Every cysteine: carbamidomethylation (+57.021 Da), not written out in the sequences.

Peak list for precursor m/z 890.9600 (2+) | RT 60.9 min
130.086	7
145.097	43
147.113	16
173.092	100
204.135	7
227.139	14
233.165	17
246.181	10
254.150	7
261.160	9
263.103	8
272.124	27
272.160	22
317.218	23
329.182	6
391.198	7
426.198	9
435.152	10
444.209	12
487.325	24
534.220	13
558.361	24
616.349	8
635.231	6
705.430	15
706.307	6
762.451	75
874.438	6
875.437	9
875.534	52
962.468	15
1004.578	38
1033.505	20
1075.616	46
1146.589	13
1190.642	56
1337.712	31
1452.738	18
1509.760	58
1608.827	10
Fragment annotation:
147.113	y1+
246.181	y2+
317.218	y3+
487.325	y5+
558.361	y6+
705.430	y7+
762.451	y8+
875.534	y9+
1004.578	y10+
1075.616	y11+
1190.642	y12+
1337.712	y13+
1452.738	y14+
1509.760	y15+
1608.827	y16+
173.092	b2+
272.160	b3+
329.182	b4+
444.209	b5+
706.307	b7+
130.086	y1-NH3+
254.150	b3-H2O+
426.198	b5-H2O+
145.097	a2+
263.103	internal DF
272.124	internal VGD
435.152	internal GDFD
Sequences that fit:
  TAVGDFDAELGFAGLAVK (prob. 0.99)
Calculated monoisotopic mass: 1779.9043 Da; Error: +0.6 ppm; Bonds covered: 15 of 17; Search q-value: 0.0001; Source protein: Slr1753 protein (slr1753, P73032); Observed mass: 1779.905 Da; Order not fixed by the main ion series: T1-A2, G14-L15

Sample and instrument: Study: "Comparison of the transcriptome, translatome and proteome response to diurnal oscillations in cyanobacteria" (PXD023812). The specimen is from Synechocystis sp. PCC 6803 substr. GT-I. Sample details: strain: PCC 6803 substrain GT-I; material: cells; medium: BG-11; setting: turbidostat photobioreactor, artificial day-night light regime, 7% CO2. The digesting enzyme was trypsin. Recorded with HCD fragmentation (instrument: Q Exactive HF).